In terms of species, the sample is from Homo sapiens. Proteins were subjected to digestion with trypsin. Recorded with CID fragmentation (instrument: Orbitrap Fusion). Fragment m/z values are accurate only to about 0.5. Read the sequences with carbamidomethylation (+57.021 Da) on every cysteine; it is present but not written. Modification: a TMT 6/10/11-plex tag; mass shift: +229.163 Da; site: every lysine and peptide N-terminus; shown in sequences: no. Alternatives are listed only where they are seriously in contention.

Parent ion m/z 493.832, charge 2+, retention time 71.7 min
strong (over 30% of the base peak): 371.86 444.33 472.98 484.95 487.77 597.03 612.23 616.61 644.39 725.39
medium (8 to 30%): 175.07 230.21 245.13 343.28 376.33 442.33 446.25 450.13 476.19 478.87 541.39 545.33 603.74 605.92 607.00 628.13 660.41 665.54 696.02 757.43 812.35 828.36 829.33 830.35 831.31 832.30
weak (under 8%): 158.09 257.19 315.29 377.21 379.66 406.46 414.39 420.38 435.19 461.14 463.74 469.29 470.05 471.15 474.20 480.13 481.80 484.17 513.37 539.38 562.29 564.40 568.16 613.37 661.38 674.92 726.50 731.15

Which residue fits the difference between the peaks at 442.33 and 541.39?
Gap: 99.06 | Match: valine (V) | Residue mass: 99.07

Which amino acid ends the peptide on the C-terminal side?
R = arginine.

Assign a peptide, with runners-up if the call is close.
LVVALSR
Estimated confidence: 0.99

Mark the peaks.
- 158.09: y1-NH3
- 175.07: y1
- 245.13: y2-NH3
- 315.29: a1
- 343.28: b1
- 414.39: a2
- 442.33: b2
- 446.25: y4
- 484.95: p-H2O^2
- 513.37: a3
- 541.39: b3
- 545.33: y5
- 644.39: y6
- 725.39: b5
- 726.50: b5 13C